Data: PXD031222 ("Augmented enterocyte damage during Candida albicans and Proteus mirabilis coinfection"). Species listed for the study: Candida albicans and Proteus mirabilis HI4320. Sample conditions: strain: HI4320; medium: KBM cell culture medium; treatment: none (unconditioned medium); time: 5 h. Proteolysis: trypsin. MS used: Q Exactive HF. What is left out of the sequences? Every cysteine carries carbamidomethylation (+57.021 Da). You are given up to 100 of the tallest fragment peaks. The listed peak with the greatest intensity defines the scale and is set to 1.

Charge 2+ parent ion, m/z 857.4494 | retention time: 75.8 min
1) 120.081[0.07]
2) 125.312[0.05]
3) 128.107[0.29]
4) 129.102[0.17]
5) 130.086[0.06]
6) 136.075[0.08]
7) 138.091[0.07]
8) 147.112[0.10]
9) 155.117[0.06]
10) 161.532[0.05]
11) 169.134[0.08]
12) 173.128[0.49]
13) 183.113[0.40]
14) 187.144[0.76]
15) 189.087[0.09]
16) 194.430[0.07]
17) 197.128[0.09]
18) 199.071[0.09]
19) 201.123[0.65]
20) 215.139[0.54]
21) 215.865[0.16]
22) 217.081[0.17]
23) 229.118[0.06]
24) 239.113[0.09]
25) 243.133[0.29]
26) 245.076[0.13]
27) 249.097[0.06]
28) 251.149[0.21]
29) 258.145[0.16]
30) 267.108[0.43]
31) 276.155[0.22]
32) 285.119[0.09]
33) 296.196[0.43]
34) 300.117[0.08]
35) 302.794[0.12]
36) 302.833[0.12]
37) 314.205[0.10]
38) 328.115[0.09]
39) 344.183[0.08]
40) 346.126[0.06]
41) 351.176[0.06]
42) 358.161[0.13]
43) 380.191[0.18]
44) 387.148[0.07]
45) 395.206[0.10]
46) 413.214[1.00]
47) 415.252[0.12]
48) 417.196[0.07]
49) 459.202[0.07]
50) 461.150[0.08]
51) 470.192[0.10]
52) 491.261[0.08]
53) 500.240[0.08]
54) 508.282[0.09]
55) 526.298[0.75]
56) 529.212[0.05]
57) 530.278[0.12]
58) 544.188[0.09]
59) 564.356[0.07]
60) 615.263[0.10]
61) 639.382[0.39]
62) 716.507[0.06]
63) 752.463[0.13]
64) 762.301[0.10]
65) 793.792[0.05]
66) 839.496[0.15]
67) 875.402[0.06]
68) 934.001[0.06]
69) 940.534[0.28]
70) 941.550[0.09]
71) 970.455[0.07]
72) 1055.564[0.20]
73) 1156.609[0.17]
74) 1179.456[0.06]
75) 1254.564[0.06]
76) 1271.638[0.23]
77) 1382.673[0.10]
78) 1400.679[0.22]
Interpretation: VTIEDTDTSLILHEK (confident, 99%)
Mods: none
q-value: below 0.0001
Protein: Bifunctional polymyxin resistance protein ArnA (arnA, B4ETL7)
Residues: 150-164
Measured neutral mass: 1712.884 Da
Annotation: 413.21 (y3), 187.14 (internal-TI-CO), 526.30 (y4), 201.12 (b2), 215.14 (internal-TI), 173.13 (a2), 296.20 (b3-H2O), 267.11 (internal-HE), 183.11 (b2-H2O), 639.38 (y5), 243.13 (internal-IE), 940.53 (y8), 1271.64 (y11), 1400.68 (y12), 276.16 (y2), 251.15 (internal-LH), 1055.56 (y9), 380.19 (internal-LHE), 129.10 (y1-H2O), 1156.61 (y10), 217.08 (internal-DT), 258.15 (y2-H2O), 839.50 (y7), 752.46 (y6), 245.08 (internal-ED), 358.16 (internal-IED), 415.25 (internal-TSLI), 147.11 (y1), 395.21 (y3-H2O), 314.21 (b3), 1382.67 (y12-H2O), 197.13 (internal-TI-H2O), 189.09 (internal-TS), 199.07 (internal-DT-H2O), 239.11 (internal-HE-CO), 508.28 (y4-H2O), 461.15 (internal-EDTD), 417.20 (internal-DTSL), 875.40 (b8), 130.09 (y1-NH3), 249.10 (internal-HE-H2O)